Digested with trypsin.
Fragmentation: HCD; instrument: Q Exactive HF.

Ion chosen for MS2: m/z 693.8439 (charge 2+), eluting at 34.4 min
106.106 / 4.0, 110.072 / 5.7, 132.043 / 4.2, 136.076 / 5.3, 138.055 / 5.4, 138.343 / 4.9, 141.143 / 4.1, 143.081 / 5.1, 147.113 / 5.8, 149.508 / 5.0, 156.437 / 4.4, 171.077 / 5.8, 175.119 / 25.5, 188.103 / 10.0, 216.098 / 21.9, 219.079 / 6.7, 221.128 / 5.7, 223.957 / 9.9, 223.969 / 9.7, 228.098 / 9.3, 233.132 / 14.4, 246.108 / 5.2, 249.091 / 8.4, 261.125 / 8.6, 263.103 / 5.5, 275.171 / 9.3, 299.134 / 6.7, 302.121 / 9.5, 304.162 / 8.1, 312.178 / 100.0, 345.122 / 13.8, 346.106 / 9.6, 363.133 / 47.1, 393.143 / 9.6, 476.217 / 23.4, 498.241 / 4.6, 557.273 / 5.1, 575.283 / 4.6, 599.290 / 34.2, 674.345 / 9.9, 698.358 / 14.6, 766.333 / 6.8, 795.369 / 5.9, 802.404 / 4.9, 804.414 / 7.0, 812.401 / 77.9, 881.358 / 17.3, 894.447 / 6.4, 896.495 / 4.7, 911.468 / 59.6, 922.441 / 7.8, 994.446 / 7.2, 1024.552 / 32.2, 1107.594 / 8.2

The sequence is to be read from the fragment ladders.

A precursor at m/z 693.8439 with charge 2+ means a neutral mass of 1385.673 Da.

In the y series, reading runs from the C-terminus and begins at water plus a proton (19.018):
y1 175.119: +156.101 = R
y2 312.178: +137.059 = H
y(n) 498.241: +186.063 = a gap that may be W, or A + D, or E + G (this step gives no order)
y(n) 599.290: +101.049 = T
y(n) 698.358: +99.068 = V
y(n) 812.401: +114.043 = N
y(n) 911.468: +99.067 = V
y(n) 1024.552: +113.084 = L/I
How far from the last y ion to MH+? 362.13 = an unresolved gap

Series: b; read from: N-terminus; start: a proton (1.007):
b2 216.098: +215.091 = a gap that may be N + T, or Q + S (this step gives no order)
b3 363.133: +147.035 = M(+15.99)
b4 476.217: +113.084 = L/I
b5 575.283: +99.066 = V

What the steps support is [215.091 Da]M(ox)LVNVT[186.063 Da]HR; they leave the rest open. L = Leu or Ile.

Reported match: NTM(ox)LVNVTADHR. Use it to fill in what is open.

NT accounts for the 215.091 gap (calc. 215.091).
AD accounts for the 186.063 gap (calc. 186.064).
Whole peptide: calculated 1385.672 Da, measured 1385.673.

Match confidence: 0.99
Annotated peaks: 110.072 H immonium, 175.119 y(1), 188.103 a(2), 216.098 b(2), 233.132 M(ox)L-CO internal, 249.091 TM(ox) internal, 261.125 M(ox)L internal, 299.134 b(3)-CH4SO, 312.178 y(2), 345.122 b(3)-H2O, 346.106 b(3)-NH3, 363.133 b(3), 476.217 b(4), 498.241 y(4), 557.273 b(5)-H2O, 575.283 b(5), 599.290 y(5), 698.358 y(6), 795.369 y(7)-NH3, 812.401 y(7), 894.447 y(8)-NH3, 911.468 y(8), 1024.552 y(9), 1107.594 y(10)-CH4SO